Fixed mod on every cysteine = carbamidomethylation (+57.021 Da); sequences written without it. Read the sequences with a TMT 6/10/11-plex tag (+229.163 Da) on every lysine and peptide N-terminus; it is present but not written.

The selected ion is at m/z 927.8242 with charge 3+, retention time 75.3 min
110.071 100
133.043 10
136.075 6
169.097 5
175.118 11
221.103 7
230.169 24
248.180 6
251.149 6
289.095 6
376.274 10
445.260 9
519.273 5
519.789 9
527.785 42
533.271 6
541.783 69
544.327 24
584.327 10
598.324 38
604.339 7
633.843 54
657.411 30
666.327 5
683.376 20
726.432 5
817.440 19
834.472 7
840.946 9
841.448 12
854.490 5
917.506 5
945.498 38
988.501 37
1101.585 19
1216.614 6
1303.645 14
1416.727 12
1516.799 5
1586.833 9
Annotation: 110.07 = H immonium | 133.04 = C(cam) immonium | 169.10 = PA internal | 175.12 = y1 | 230.17 = intact tag | 251.15 = HL internal | 289.10 = CQ internal | 445.26 = b2 | 533.27 = b7-NH3^2+ | 541.78 = b7^2+ | 544.33 = b3 | 598.32 = b8^2+ | 604.34 = y5 | 633.84 = b9^2+ | 657.41 = b4 | 683.38 = b10^2+ | 817.44 = b5 | 840.95 = b13^2+ | 841.45 = b13^2+ iso1 | 917.51 = a6 | 945.50 = b6 | 988.50 = y9 | 1101.59 = y10 | 1216.61 = y11 | 1303.65 = y12 | 1416.73 = y13 | 1586.83 = y15
Peptide candidates:
- NTVLCQHLAVLSDIPASEQLTSR 99%
PTMs: only the fixed ones
Molecular formula: C116[13C]4H202N33[15N]O39S
Matched intensity: 83%
Bonds covered: 15 of 22
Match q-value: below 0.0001
Species: Mus musculus
Precursor neutral mass: 2780.451 Da

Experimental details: The sample was taken from Mus musculus. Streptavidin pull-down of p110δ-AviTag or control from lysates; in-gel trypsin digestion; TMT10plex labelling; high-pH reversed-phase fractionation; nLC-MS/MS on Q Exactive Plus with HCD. Sample details: material: CD4+ T cell blasts; extract: streptavidin affinity purification; mixed: p110δ-AviTag vs control pull-down, unstimulated vs TCR-stimulated. The digesting enzyme was trypsin. Measured on Q Exactive Plus (HCD).